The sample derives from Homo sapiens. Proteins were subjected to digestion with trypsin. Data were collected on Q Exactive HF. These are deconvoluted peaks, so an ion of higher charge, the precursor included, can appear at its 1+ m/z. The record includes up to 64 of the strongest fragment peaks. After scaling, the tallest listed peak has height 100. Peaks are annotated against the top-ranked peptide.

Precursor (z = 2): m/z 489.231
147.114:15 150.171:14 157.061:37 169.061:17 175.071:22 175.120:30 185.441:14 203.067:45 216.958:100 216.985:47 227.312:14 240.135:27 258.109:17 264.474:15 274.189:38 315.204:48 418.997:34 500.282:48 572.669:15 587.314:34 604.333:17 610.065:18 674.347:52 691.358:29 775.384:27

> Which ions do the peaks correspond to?
y1 +R at 175.120; y2 +V at 274.189; y4 +PE at 500.282; y5 +S at 587.314; y6 +S at 674.347; y7 +T at 775.384; b2 +SD at 203.067; a2 at 175.071

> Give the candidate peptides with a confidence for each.
  SDTSSPEVR - near certain, 99%

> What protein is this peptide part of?
Serine/arginine repetitive matrix protein 2 (SRRM2, Q9UQ35), residues 1069 to 1077.